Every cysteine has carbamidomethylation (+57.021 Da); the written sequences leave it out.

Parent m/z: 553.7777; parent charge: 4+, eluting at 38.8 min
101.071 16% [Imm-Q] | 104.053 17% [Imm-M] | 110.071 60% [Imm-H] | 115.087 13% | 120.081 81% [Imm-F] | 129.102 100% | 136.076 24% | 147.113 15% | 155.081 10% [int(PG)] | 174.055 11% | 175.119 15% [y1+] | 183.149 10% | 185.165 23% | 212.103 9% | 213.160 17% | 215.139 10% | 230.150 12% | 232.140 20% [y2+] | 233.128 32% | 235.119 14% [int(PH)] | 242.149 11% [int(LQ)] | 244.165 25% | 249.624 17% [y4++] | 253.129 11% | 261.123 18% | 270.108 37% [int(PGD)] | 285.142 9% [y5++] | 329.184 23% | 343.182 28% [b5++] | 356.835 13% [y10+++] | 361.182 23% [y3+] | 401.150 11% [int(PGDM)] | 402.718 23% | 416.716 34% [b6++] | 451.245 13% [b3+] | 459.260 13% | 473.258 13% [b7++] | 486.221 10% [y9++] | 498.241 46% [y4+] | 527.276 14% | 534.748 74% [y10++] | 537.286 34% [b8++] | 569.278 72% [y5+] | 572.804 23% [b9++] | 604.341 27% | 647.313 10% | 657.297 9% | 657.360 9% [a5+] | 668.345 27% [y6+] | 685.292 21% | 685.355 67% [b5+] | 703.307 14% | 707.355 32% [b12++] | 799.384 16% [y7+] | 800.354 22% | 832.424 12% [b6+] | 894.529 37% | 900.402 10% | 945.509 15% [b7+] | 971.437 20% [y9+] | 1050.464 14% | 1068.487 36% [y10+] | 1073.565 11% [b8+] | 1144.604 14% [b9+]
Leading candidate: FFRPHFLQAPGDMVAHEGR [firm]
Formula: C101H146N30O25S
Matched intensity: 63%
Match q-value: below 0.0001
Protein's organism: Homo sapiens
Precursor neutral mass: 2211.082 Da
Order taken from the database: F1-R3, P4-H5, G11-D12

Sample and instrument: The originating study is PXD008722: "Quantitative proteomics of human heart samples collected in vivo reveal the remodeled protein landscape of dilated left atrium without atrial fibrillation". Species: Homo sapiens. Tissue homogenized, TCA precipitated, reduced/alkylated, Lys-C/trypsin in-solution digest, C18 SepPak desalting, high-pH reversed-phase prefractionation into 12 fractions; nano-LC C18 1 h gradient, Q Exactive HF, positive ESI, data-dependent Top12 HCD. Sample conditions: material: right atrium biopsy; clinical group: mitral valve regurgitation; fraction: 5. The digesting enzyme was trypsin. Fragmentation type: HCD.